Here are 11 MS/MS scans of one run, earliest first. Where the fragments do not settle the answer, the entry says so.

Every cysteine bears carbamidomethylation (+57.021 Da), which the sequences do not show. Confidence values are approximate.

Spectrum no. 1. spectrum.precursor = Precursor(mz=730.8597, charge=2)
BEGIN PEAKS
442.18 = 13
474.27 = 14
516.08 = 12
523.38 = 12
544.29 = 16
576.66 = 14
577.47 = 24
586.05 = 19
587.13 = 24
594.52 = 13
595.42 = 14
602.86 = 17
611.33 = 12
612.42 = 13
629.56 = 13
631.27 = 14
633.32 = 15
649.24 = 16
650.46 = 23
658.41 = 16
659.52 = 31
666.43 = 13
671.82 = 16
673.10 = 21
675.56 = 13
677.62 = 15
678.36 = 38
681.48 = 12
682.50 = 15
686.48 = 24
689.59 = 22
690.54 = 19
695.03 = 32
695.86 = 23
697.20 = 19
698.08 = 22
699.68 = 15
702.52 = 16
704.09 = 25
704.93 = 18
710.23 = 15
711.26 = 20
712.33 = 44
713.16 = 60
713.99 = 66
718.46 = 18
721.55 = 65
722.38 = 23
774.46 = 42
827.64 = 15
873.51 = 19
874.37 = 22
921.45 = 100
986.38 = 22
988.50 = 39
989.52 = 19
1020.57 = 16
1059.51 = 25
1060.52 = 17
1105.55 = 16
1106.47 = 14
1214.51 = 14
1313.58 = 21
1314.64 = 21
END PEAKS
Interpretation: AAEEADVYHDLVK picked at isotope +1
Confidence: 0.99
Modified residues: none
Theoretical neutral mass: 1458.6991 Da
Bonds covered: 10 of 12
Fragment matches: 474.27 y4; 611.33 y5; 774.46 y6; 873.51 y7; 988.50 y8; 1059.51 y9; 659.52 y11^2+; 695.03 y12^2+; 587.13 b6; 986.38 b9; 1214.51 b11; 1313.58 b12; 721.55 prec-18^2+; 989.52 y8 M+1; 1060.52 y9 M+1; 1314.64 b12 M+1

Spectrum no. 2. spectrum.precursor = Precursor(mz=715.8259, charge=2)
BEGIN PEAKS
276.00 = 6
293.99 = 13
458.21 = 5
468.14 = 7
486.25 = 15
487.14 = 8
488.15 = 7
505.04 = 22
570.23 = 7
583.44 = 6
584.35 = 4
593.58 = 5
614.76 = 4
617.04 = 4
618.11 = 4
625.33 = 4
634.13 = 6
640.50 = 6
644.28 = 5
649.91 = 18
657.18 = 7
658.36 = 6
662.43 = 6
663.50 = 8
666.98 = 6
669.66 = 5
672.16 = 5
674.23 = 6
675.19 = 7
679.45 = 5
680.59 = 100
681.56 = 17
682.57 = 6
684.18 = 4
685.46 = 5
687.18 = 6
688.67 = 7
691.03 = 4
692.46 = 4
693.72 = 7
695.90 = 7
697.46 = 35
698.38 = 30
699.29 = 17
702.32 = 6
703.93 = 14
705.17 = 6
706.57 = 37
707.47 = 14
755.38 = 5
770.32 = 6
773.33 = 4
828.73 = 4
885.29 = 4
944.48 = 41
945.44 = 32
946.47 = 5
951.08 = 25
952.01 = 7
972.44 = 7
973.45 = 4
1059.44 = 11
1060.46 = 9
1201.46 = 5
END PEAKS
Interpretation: LDAASSDLSGHDEL picked at isotope +1
Confidence: 0.90
Modified residues: none
Theoretical neutral mass: 1428.6369 Da
Bonds covered: 7 of 13
Fragment matches: 570.23 y5; 657.18 y6; 770.32 y7; 885.29 y8; 972.44 y9; 1059.44 y10; 1201.46 y12; 458.21 b5; 773.33 b8; 755.38 b8-18; 649.91 b13^2+ or y13-18^2+; 706.57 prec-18^2+; 973.45 y9 M+1; 1060.46 y10 M+1

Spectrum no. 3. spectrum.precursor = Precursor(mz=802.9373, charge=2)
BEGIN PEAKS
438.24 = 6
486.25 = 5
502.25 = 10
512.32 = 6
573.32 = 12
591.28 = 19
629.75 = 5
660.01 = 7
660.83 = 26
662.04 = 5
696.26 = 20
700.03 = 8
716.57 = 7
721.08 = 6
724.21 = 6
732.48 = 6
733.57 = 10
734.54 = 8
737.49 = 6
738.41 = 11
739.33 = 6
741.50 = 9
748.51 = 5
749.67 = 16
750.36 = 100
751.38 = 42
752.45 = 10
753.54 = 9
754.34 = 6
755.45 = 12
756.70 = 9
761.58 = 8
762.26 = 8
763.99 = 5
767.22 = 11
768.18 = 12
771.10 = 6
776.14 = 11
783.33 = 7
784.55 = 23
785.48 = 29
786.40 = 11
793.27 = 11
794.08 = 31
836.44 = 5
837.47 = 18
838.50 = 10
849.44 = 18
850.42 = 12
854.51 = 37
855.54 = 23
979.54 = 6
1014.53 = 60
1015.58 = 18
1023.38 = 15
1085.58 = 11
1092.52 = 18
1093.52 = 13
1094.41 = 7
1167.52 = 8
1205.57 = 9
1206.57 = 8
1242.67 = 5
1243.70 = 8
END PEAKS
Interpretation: TAIIINEVPYQTNK picked at isotope +1
Confidence: 0.95
Modified residues: none
Theoretical neutral mass: 1602.8617 Da
Bonds covered: 7 of 13
Fragment matches: 750.36 y6; 849.44 y7; 1092.52 y9; 1205.57 y10; 660.01 y11^2+; 716.57 y12^2+; 512.32 b5; 755.45 b7; 854.51 b8; 1242.67 b11; 737.49 b7-18; 738.41 b7-17; 836.44 b8-18; 837.47 b8-17; 739.33 b7-17 M+1; 751.38 y6 M+1; 838.50 b8-17 M+1; 850.42 y7 M+1; 855.54 b8 M+1; 1093.52 y9 M+1; 1206.57 y10 M+1

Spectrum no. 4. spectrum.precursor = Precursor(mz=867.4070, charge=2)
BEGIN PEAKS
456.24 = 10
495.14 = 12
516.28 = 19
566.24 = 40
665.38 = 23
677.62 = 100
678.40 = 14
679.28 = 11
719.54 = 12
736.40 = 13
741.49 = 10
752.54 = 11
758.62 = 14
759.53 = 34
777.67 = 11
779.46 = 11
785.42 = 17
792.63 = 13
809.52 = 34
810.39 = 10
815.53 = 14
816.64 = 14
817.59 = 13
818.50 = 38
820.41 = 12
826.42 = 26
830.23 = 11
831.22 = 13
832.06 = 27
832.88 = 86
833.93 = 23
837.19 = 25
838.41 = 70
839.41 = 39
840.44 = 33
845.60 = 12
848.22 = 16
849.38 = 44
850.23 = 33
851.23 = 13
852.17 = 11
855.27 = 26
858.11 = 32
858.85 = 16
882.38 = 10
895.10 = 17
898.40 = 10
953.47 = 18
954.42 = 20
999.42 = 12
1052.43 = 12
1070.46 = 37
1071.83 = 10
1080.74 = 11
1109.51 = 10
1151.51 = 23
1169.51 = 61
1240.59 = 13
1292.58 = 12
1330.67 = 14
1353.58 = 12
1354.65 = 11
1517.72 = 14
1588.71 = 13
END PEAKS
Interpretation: DTYPFGVDPVWHGSR picked at isotope +1
Confidence: 0.99
Modified residues: none
Theoretical neutral mass: 1731.8005 Da
Bonds covered: 8 of 14
Fragment matches: 456.24 y4; 741.49 y6; 838.41 y7; 953.47 y8; 1052.43 y9; 1109.51 y10; 1353.58 y12; 677.62 y12^2+; 809.52 y14^2+; 820.41 y7-18; 858.11 prec-18^2+; 839.41 y7 M+1; 1354.65 y12 M+1

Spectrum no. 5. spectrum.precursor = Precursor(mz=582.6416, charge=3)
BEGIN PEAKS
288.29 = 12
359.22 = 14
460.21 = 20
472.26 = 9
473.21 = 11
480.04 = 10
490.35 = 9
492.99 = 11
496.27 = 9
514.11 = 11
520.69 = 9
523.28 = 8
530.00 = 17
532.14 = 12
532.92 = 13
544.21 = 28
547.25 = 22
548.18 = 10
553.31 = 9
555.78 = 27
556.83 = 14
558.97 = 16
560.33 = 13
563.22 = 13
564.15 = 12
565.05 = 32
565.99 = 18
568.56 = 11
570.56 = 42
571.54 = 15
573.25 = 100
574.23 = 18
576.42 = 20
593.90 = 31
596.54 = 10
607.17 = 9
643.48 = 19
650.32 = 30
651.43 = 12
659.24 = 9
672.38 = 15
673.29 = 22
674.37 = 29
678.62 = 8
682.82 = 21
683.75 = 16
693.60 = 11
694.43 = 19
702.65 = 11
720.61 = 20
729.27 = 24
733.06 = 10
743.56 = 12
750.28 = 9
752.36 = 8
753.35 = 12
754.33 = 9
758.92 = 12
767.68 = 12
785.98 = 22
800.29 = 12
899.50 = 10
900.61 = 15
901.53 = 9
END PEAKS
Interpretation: SATEAVVAANEELTALR picked at isotope +1
Confidence: 0.99
Modified residues: none
Theoretical neutral mass: 1743.9003 Da
Bonds covered: 8 of 16
Fragment matches: 359.22 y3; 460.21 y4; 573.25 y5; 473.21 y8^2+; 544.21 y10^2+; 593.90 y11^2+; 743.56 y14^2+; 800.29 b9; 785.98 b16^2+; 643.48 y12^2+ or b13^2+; 729.27 b8 or b15^2+; 574.23 y5 M+1

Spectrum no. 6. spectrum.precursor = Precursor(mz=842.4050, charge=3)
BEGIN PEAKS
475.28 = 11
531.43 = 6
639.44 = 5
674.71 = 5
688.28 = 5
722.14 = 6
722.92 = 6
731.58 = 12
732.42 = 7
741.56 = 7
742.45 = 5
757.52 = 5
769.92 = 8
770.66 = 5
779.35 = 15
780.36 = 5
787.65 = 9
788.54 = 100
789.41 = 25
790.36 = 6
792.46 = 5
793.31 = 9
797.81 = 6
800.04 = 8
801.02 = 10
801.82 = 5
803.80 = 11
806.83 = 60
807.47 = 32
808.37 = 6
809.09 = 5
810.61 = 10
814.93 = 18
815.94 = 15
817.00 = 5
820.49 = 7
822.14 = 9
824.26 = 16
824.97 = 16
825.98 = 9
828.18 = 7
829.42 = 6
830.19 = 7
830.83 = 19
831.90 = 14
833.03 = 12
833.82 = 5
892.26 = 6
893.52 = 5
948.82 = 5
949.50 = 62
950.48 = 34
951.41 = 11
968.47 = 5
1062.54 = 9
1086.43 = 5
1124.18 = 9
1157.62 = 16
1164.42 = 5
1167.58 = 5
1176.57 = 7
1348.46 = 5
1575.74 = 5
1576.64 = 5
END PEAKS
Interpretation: EAFGSGNAEEGDLANLPYLQAVMK picked at isotope +1
Confidence: 0.60
Fragment matches: 949.50 y8; 475.28 y8^2+; 1062.54 y9; 1176.57 y10; 1164.42 b12; 639.44 b13^2+; 1348.46 b14; 674.71 b14^2+; 731.58 b15^2+; 1575.74 b16; 788.54 b16^2+; 1124.18 b22^2+; 779.35 b16-18^2+; 950.48 y8 M+1; 1576.64 b16 M+1

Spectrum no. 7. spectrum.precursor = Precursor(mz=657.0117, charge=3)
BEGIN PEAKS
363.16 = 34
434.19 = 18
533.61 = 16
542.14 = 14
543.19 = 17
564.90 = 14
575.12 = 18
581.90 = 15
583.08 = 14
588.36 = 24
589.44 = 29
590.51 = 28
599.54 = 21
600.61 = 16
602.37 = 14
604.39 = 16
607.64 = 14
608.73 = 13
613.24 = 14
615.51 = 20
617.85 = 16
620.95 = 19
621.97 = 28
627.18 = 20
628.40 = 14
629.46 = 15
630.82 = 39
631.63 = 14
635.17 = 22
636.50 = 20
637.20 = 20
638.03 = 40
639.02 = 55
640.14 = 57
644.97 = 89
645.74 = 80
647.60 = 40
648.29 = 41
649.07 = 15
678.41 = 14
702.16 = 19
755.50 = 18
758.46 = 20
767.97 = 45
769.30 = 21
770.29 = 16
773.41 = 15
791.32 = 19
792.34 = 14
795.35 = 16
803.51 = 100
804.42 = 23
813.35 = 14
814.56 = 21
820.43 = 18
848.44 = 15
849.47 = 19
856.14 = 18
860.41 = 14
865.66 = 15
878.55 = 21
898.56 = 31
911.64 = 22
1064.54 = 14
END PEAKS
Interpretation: ATGVTYTITGVIEEVADTK picked at isotope +1
Confidence: 0.99
Modified residues: none
Theoretical neutral mass: 1967.0099 Da
Bonds covered: 8 of 18
Fragment matches: 363.16 y3; 434.19 y4; 791.32 y7; 638.03 y12^2+; 820.43 y15^2+; 898.56 y17^2+; 1064.54 b11; 589.44 b12^2+; 767.97 b15^2+; 803.51 b16^2+; 911.64 b18^2+; 773.41 y7-18; 644.97 b13-18^2+

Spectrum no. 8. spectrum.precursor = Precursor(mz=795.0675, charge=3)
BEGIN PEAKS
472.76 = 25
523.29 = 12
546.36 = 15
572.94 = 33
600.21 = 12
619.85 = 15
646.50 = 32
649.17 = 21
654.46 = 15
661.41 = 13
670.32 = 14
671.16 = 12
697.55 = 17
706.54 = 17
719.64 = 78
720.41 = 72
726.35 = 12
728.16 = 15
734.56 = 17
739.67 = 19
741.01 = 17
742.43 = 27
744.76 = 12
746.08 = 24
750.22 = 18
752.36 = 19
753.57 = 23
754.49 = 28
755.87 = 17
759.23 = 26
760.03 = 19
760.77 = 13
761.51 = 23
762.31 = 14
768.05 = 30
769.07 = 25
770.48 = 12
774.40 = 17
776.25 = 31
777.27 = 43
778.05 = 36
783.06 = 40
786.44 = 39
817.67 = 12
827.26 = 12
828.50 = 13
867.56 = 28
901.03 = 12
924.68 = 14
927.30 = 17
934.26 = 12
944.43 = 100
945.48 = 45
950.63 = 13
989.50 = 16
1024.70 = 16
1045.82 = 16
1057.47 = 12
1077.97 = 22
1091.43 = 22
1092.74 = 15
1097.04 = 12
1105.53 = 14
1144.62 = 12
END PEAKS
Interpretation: LTDKDIVEMVFFPVVNEACR picked at isotope +1
Confidence: 0.99
Modified residues: only the fixed ones
Theoretical neutral mass: 2381.1759 Da
Bonds covered: 7 of 19
Fragment matches: 649.17 y5; 944.43 y8; 1091.43 y9; 619.85 y10^2+; 523.29 b9^2+; 1144.62 b10; 572.94 b10^2+; 646.50 b11^2+; 719.64 b12^2+; 867.56 b15^2+; 924.68 b16^2+; 1024.70 b18^2+; 945.48 y8 M+1

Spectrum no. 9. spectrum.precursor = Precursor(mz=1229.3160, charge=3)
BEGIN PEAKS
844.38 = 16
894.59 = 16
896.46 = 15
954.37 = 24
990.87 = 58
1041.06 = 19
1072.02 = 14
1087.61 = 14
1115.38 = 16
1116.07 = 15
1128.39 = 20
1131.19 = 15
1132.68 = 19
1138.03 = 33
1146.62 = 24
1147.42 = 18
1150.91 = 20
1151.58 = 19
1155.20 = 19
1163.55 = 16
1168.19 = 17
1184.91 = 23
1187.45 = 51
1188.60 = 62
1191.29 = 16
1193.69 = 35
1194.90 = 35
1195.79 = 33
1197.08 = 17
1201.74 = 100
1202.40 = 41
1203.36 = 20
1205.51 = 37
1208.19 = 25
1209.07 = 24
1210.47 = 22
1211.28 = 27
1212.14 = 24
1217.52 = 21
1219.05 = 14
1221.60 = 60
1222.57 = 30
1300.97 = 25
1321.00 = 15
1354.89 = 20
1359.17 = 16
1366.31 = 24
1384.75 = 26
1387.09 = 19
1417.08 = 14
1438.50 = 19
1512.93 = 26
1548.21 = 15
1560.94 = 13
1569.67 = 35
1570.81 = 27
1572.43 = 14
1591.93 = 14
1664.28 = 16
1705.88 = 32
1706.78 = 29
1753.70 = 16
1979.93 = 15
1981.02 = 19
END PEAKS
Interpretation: LLAHPATPEDLEVGYVPLSLGGAYPGLYLFTSPAR picked at isotope +1
Confidence: 0.90
Modified residues: none
Theoretical neutral mass: 3683.9239 Da
Bonds covered: 8 of 34
Fragment matches: 954.37 y8; 1221.60 y11; 1384.75 y12; 1512.93 y14; 1569.67 y15; 1979.93 y19; 990.87 y19^2+; 1321.00 y25^2+; 1705.88 b16; 1116.07 b22^2+; 1151.58 b23^2+; 1366.31 b27^2+; 1222.57 y11 M+1; 1570.81 y15 M+1; 1706.78 b16 M+1; 1981.02 y19 M+1

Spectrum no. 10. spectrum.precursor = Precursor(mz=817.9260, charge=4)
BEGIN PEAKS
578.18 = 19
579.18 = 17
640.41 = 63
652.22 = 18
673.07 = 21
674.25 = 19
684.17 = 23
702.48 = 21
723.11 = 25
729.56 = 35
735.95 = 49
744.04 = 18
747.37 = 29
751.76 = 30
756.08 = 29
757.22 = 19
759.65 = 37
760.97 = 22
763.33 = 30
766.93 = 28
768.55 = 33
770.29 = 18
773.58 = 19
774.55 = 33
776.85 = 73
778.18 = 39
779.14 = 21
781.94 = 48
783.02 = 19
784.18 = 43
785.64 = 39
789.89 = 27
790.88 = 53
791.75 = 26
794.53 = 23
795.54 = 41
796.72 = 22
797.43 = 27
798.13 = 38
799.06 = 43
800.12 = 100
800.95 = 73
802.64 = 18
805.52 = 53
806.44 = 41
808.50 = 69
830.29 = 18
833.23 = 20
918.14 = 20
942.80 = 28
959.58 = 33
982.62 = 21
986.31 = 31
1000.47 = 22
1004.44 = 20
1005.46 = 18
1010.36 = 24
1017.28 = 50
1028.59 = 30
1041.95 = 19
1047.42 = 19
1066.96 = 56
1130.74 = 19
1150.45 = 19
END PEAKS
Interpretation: GQGTGPVLIVTLVDPETESSINAAMLEEGLAR picked at isotope +1
Confidence: 0.50
Fragment matches: 959.58 y18^2+; 1017.28 y19^2+; 1066.96 y20^2+

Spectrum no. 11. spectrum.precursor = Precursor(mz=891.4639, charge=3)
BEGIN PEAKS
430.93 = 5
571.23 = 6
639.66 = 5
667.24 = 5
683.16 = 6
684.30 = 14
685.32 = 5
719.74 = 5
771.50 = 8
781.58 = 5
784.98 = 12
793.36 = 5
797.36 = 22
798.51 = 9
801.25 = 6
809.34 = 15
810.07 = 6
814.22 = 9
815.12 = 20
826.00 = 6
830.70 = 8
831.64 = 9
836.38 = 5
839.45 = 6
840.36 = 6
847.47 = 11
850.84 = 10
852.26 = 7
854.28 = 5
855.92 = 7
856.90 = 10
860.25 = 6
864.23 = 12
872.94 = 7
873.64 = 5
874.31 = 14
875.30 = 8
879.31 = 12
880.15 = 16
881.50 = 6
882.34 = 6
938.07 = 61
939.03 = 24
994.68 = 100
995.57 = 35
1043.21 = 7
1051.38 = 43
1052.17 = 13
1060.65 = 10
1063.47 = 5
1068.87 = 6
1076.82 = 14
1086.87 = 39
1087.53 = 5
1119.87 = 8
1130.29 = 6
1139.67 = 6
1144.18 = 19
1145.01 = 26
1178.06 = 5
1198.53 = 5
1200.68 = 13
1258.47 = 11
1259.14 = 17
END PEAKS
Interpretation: GVDLDALLDMSTEDLVQLFPARPR picked at isotope +1
Confidence: 0.90
Modified residues: none
Theoretical neutral mass: 2670.3687 Da
Bonds covered: 8 of 23
Fragment matches: 771.50 y13^2+; 815.12 y14^2+; 938.07 y16^2+; 994.68 y17^2+; 1051.38 y18^2+; 1086.87 y19^2+; 1144.18 y20^2+; 1258.47 y22^2+; 571.23 b6; 684.30 b7; 797.36 b8; 1200.68 y21^2+ or b22^2+; 685.32 b7 M+1; 798.51 b8 M+1

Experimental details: Protein cleavage by trypsin. Ion dissociation was performed by CID. The fragment scans are low resolution (about ±0.5 m/z).